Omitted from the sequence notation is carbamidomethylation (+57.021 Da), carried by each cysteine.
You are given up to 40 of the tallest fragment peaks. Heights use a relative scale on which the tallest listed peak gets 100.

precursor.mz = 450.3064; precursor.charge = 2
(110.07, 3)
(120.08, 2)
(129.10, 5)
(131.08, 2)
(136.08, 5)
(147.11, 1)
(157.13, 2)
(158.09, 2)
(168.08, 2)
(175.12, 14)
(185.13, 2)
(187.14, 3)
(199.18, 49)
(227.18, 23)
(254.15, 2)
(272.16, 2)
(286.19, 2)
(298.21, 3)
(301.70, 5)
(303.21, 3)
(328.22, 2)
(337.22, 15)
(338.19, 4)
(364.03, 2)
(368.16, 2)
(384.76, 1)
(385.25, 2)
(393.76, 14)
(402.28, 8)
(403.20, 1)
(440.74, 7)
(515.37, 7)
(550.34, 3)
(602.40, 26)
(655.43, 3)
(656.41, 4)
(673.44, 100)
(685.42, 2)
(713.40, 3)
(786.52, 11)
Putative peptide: LLASLVKR, very high
Modified residues: none
Calculated mass: 898.5964 Da
Precursor error: +2.1 ppm
Cleavages seen: 7 of 7
Ion assignments:
int. LA-CO: 157.13
y1-NH3: 158.09
y1: 175.12
int. LA: 185.13
a2: 199.18
b2: 227.18
int. LAS-H2O: 254.15
int. LAS: 272.16
y2-NH3: 286.19
b3: 298.21
y5++: 301.70
y2: 303.21
y6-H2O++: 328.22
y6++: 337.22
y7-H2O++: 384.76
y3-NH3: 385.25
y7++: 393.76
y3: 402.28
y4: 515.37
y5: 602.40
y6-H2O: 655.43
y6-NH3: 656.41
y6: 673.44
y7: 786.52

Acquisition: The specimen is from Homo sapiens. Peptides were generated by digestion with trypsin. MS2 fragmentation method: HCD.